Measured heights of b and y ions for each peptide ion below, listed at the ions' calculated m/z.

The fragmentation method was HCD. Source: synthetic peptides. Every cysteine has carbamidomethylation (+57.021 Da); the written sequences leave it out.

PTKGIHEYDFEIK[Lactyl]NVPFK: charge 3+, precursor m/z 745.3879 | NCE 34
• [147.113, 158] y1
• [294.181, 172] y2
• [391.234, 1000] y3
• [490.302, 107] y4
• [604.345, 134] y5
• [804.461, 235] y6
• [917.545, 127] y7
• [1430.695, 30] b12

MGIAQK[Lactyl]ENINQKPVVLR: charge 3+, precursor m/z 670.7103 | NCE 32
• [175.119, 905] y1
• [189.069, 713] b2
• [288.203, 219] y2
• [292.200, 150] y5(2+)
• [302.153, 728] b3
• [356.247, 25] y6(2+)
• [373.190, 94] b4
• [387.271, 70] y3
• [415.707, 56] b7(2+)
• [472.729, 9] b8(2+)
• [477.298, 131] y8(2+)
• [486.340, 41] y4
• [533.840, 48] y9(2+)
• [583.393, 1000] y5
• [586.292, 124] b10(2+)
• [590.862, 43] y10(2+)
• [655.383, 370] y11(2+)
• [701.365, 18] b6
• [711.488, 143] y6
• [714.369, 216] b12(2+)
• [755.441, 532] y12(2+)
• [819.470, 181] y13(2+)
• [839.546, 124] y7
• [854.989, 859] y14(2+)
• [911.531, 21] y15(2+)
• [940.042, 270] y16(2+)
• [944.451, 32] b8
• [953.589, 168] y8
• [1066.673, 48] y9
• [1171.578, 12] b10
• [1180.716, 53] y10
• [1309.759, 6] y11
• [1509.875, 60] y12

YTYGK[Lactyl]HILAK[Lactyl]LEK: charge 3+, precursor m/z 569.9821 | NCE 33
• [147.113, 665] y1
• [265.118, 402] b2
• [276.155, 261] y2
• [389.239, 232] y3
• [512.313, 355] y8(2+)
• [589.356, 277] y4
• [612.372, 250] y9(2+)
• [640.882, 517] y10(2+)
• [660.393, 333] y5
• [722.414, 1000] y11(2+)
• [772.938, 594] y12(2+)
• [773.477, 445] y6
• [886.561, 512] y7
• [1023.620, 702] y8
• [1280.757, 92] y10

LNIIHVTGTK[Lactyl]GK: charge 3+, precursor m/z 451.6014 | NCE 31
• [147.113, 614] y1
• [204.134, 189] y2
• [228.134, 716] b2
• [332.187, 50] y6(2+)
• [341.218, 97] b3
• [404.250, 107] y3
• [450.251, 1000] y8(2+)
• [454.302, 5] b4
• [475.277, 260] b9(2+)
• [505.298, 65] y4
• [506.793, 233] y9(2+)
• [563.335, 360] y10(2+)
• [591.361, 10] b5
• [620.356, 632] y11(2+)
• [663.367, 504] y6
• [762.436, 476] y7
• [899.495, 414] y8
• [1012.579, 89] y9

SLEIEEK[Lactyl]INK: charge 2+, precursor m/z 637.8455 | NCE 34
• [147.113, 318] y1
• [201.123, 1000] b2
• [261.156, 420] y2
• [330.166, 611] b3
• [374.240, 253] y3
• [443.250, 105] b4
• [473.266, 18] y7(2+)
• [572.293, 205] b5
• [574.356, 279] y4
• [701.335, 135] b6
• [703.398, 294] y5
• [832.441, 693] y6
• [945.525, 728] y7
• [1074.568, 589] y8

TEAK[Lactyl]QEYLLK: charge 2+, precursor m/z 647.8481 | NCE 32
• [147.113, 966] y1
• [231.098, 1000] b2
• [260.197, 444] y2
• [302.135, 168] b3
• [373.281, 172] y3
• [497.284, 281] y7(2+)
• [502.251, 384] b4
• [532.803, 129] y8(2+)
• [536.344, 116] y4
• [630.309, 773] b5
• [665.387, 148] y5
• [759.352, 12] b6
• [793.445, 510] y6
• [922.415, 14] b7
• [993.562, 367] y7
• [1064.599, 975] y8

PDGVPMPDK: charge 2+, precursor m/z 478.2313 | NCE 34
• [147.113, 173] y1
• [213.087, 252] b2
• [262.140, 113] y2
• [270.108, 426] b3
• [294.147, 7] y5(2+)
• [359.193, 1000] y3
• [369.177, 135] b4
• [466.230, 46] b5
• [490.233, 84] y4
• [587.286, 495] y5
• [597.270, 22] b6
• [686.354, 19] y6
• [743.376, 88] y7
• [809.350, 7] b8
• [858.403, 163] y8

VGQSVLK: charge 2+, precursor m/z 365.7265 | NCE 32
• [147.113, 194] y1
• [157.097, 181] b2
• [260.197, 137] y2
• [285.156, 29] b3
• [287.682, 2] y5(2+)
• [359.265, 38] y3
• [372.188, 25] b4
• [446.297, 144] y4
• [471.256, 2] b5
• [574.356, 129] y5
• [584.340, 3] b6
• [631.377, 1000] y6

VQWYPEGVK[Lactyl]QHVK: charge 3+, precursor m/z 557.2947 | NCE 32
• [147.113, 346] y1
• [228.134, 696] b2
• [246.181, 108] y2
• [356.211, 12] y5(2+)
• [383.240, 93] y3
• [405.745, 27] y6(2+)
• [414.214, 121] b3
• [434.256, 48] y7(2+)
• [498.777, 118] y8(2+)
• [511.299, 78] y4
• [547.304, 1000] y9(2+)
• [577.277, 76] b4
• [580.293, 7] b9(2+)
• [628.835, 205] y10(2+)
• [674.330, 19] b5
• [711.415, 174] y5
• [810.483, 27] y6
• [867.505, 240] y7
• [959.462, 22] b8
• [996.547, 111] y8
• [1093.600, 401] y9
• [1256.663, 33] y10